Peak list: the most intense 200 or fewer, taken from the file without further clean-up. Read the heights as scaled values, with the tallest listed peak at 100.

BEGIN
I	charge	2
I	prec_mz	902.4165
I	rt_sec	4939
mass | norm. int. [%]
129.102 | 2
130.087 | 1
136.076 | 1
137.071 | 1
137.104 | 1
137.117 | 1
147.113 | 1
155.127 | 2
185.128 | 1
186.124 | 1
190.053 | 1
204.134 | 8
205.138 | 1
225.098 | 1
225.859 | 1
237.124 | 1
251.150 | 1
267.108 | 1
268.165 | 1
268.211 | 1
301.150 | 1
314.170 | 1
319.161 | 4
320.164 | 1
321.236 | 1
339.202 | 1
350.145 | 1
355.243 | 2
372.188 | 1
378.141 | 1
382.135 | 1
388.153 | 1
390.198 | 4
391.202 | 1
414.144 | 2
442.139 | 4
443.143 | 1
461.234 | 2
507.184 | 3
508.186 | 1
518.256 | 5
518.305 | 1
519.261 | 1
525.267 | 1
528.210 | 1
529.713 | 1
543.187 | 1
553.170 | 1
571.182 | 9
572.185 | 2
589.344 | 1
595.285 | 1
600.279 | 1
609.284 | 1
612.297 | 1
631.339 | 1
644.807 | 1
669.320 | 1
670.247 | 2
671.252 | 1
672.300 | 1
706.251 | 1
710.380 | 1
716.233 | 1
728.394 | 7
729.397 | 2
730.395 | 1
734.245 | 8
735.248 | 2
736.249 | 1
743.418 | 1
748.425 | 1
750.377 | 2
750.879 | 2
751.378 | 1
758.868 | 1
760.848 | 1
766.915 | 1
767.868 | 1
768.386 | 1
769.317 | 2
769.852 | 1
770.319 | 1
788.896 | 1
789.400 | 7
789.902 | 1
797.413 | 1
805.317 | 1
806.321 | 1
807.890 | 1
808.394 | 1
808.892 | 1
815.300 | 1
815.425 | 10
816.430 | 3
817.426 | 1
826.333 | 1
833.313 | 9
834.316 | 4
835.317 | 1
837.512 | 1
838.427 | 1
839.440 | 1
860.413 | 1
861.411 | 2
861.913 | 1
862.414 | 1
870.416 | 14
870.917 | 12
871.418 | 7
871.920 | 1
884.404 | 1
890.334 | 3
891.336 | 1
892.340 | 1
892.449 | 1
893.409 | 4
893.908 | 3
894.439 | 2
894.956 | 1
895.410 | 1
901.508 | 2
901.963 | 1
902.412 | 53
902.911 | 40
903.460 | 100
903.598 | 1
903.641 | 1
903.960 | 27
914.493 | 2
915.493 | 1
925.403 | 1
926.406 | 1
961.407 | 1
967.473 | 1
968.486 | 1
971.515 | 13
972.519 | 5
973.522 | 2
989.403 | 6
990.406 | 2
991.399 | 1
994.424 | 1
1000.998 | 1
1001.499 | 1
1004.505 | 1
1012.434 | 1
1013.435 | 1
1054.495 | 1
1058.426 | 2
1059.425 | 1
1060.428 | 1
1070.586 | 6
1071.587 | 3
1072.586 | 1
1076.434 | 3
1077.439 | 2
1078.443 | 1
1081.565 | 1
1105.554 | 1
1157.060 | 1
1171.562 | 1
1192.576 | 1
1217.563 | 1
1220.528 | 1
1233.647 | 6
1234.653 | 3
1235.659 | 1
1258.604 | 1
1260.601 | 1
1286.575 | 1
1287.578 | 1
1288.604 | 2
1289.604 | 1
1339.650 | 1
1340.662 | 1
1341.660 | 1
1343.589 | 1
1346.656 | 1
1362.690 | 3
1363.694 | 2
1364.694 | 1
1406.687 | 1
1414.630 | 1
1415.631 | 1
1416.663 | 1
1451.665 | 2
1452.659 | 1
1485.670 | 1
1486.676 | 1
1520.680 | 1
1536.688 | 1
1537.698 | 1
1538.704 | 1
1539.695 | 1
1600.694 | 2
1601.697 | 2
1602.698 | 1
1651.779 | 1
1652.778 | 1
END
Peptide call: [+42.0106]-M[+15.9949]DHEYVGVSPLGAADGK
Confidence in the match: 99%
Alternatives: none found
Mods: acetylation on the N-terminus and oxidation on M1 | Formula: C77H118N20O28S | Precursor mass error: +2.2 ppm | Share of listed intensity explained: 64% | Backbone bonds with an ion: 16 of 16 | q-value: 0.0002 | Protein's organism: Drosophila melanogaster | Neutral mass: 1802.818 Da
Assignments: y(1) at 147.113 | y(2) at 204.134 | y(3) at 319.161 | y(4) at 390.198 | y(5) at 461.234 | y(6) at 518.256 | y(7) at 631.339 | y(8) at 728.394 | y(9) at 815.425 | y(10) at 914.493 | y(11) at 971.515 | y(12) at 1070.586 | y(13) at 1233.647 | y(14) at 1362.690 | y(15)^2 at 750.377 | y(16)^2 at 807.890 | b(1) at 190.053 | b(3) at 442.139 | b(4) at 571.182 | b(5) at 734.245 | b(6) at 833.313 | b(7) at 890.334 | b(8) at 989.403 | b(9) at 1076.434 | b(11) at 1286.575 | b(12) at 1343.589 | b(12)^2 at 672.300 | b(13) at 1414.630 | b(14) at 1485.670 | b(15) at 1600.694 | y(1)-H2O at 129.102 | y(1)-NH3 at 130.087 | y(2)-H2O at 186.124 | y(3)-H2O at 301.150 | y(4)-H2O at 372.188 | y(8)-H2O at 710.380 | y(9)-H2O at 797.413 | b(3)-CH4SO at 378.141 | b(4)-CH4SO at 507.184 | b(4)-H2O at 553.170 | b(5)-CH4SO at 670.247 | b(5)-H2O at 716.233 | b(6)-CH4SO at 769.317 | b(6)-H2O at 815.300 | b(7)-CH4SO at 826.333 | b(8)-CH4SO at 925.403 | b(9)-CH4SO at 1012.434 | b(9)-H2O at 1058.426 | b(9)-H2O^2 at 529.713 | b(15)-CH4SO at 1536.688 | a(3) at 414.144 | a(4) at 543.187 | a(5) at 706.251 | a(6) at 805.317 | a(8) at 961.407 | parent-CH4SO^2 at 870.416 | parent-H2O^2 at 893.409 | parent^2 at 902.412 | int. HE at 267.108 | int. PLG at 268.165 | int. PLGA at 339.202 | int. DHE at 382.135 | int. PLGAAD at 525.267 | immonium Y at 136.076 | y(2) iso1 at 205.138 | y(3) iso1 at 320.164 | y(4) iso1 at 391.202 | b(3) iso1 at 443.143 | b(4)-CH4SO iso1 at 508.186 | y(6) iso1 at 519.261 | b(4) iso1 at 572.185 | b(5)-CH4SO iso1 at 671.252 | y(8) iso1 at 729.397 | y(8) iso2 at 730.395 | b(5) iso1 at 735.248 | b(5) iso2 at 736.249 | y(15)^2 iso1 at 750.879 | y(15)^2 iso2 at 751.378 | b(6)-CH4SO iso1 at 770.319 | a(6) iso1 at 806.321 | y(16)^2 iso1 at 808.394 | y(16)^2 iso2 at 808.892 | y(9) iso1 at 816.430 | b(6) iso1 at 834.316 | b(6) iso2 at 835.317 | parent-CH4SO^2 iso1 at 870.917 | parent-CH4SO^2 iso2 at 871.418 | parent-CH4SO^2 iso3 at 871.920 | b(7) iso1 at 891.336 | b(7) iso2 at 892.340 | parent-H2O^2 iso1 at 893.908 | parent^2 iso1 at 902.911 | y(10) iso1 at 915.493 | b(8)-CH4SO iso1 at 926.406 | y(11) iso1 at 972.519 | y(11) iso2 at 973.522 | b(8) iso1 at 990.406 | b(9)-CH4SO iso1 at 1013.435 | b(9)-H2O iso1 at 1059.425 | b(9)-H2O iso2 at 1060.428 | y(12) iso1 at 1071.587 | y(12) iso2 at 1072.586 | b(9) iso1 at 1077.439 | b(9) iso2 at 1078.443 | y(13) iso1 at 1234.653 | y(13) iso2 at 1235.659 | b(11) iso1 at 1287.578 | y(14) iso1 at 1363.694 | y(14) iso2 at 1364.694 | b(13) iso1 at 1415.631 | b(14) iso1 at 1486.676 | b(15)-CH4SO iso1 at 1537.698 | b(15) iso1 at 1601.697 | b(15) iso2 at 1602.698

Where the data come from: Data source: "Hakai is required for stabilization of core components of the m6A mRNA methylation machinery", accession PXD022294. The sample was obtained from Drosophila melanogaster. Experimental condition: strain: S2R+; material: cells; silac mix: Hakai knockdown (heavy) vs lacZ control knockdown (light), forward. Digestion protease: trypsin. Mass spectrometer Q Exactive Plus, fragmentation HCD.